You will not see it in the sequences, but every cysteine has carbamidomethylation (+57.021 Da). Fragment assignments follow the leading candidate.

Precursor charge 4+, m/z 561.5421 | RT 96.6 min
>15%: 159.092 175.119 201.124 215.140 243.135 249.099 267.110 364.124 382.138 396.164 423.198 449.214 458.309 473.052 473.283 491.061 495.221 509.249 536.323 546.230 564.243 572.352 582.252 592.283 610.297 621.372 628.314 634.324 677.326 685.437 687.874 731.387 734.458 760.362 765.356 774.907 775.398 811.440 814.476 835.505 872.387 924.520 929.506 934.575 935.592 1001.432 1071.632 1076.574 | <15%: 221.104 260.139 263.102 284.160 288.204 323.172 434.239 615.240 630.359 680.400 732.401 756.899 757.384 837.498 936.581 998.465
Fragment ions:
175.119 → y1 +R
288.204 → y2 +L
458.309 → y4 +GL
621.372 → y5 +Y
734.458 → y6 +L
835.505 → y7 +T
934.575 → y8 +V
1071.632 → y9 +H
536.323 → y9 2+
630.359 → y11 2+ +ST
687.874 → y12 2+ +D
731.387 → y13 2+ +S
774.907 → y14 2+ +S
267.110 → b2 +EH
382.138 → b3 +D
495.221 → b4 +L
582.252 → b5 +S
249.099 → b2-H2O
364.124 → b3-H2O
564.243 → b5-H2O
677.326 → b6-H2O
201.124 → internal LS
215.140 → internal TL
Candidate peptides:
- EHDLSISSDSTHVTLYGLLR, 0.99
Calculated monoisotopic mass: 2242.1230 Da | Share of listed intensity explained: 52% | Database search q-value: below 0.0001 | Source protein: Oxysterol-binding protein-related protein 8 (Osbpl8, B9EJ86) | Organism: Mus musculus | Measured neutral mass: 2242.139 Da | Order taken from the database: E1-H2, S10-T11, G17-L18

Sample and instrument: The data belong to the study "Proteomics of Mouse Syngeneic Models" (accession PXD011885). Sample origin: Mus musculus. The sample: strain: A20; tumor type: B cell lymphoma; extract: membrane-enriched fraction. Digestion protease: trypsin. Instrument: Q Exactive (fragmentation by HCD).